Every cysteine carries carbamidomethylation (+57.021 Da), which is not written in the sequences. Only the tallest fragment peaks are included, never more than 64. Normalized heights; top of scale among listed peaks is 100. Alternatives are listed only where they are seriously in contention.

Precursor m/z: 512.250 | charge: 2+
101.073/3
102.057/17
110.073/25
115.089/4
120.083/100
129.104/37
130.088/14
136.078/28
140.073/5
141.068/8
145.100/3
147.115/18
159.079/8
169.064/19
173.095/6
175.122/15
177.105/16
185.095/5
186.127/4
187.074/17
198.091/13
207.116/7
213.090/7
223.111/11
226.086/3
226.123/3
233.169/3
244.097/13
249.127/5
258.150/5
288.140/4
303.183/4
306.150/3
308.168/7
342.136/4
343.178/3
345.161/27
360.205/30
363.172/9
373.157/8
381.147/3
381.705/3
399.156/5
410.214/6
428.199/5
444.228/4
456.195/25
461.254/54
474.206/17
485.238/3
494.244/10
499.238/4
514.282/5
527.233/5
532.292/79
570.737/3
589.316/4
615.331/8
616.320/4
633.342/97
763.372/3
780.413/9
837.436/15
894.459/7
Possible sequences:
  EGGFTATGQR, 99%
Modified residues: none
Calculated monoisotopic mass: 1022.4781 Da
Backbone bonds with an ion: 9 of 9
Source protein: Extracellular matrix protein 1 (ECM1, Q16610)
Species: Homo sapiens
Order taken from the database: none
Peak identities:
101.073 Imm-Q
102.057 a1
120.083 Imm-F
145.100 int TA-CO
159.079 a2
169.064 b2-H2O
173.095 int TA
175.122 y1
187.074 b2
226.086 b3-H2O
244.097 b3
249.127 int FT
288.140 int GFT-H2O
303.183 y2
306.150 int GFT
308.168 y6-H2O 2+
343.178 y3-NH3
360.205 y3
363.172 int GGFT
373.157 b4-H2O
381.705 y7-H2O 2+
410.214 y8-H2O 2+
444.228 y4-NH3
461.254 y4
474.206 b5-H2O
514.282 y5-H2O
532.292 y5
615.331 y6-H2O
616.320 y6-NH3
633.342 y6
780.413 y7
837.436 y8
894.459 y9

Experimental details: Derived from Homo sapiens. Fragmentation used: HCD.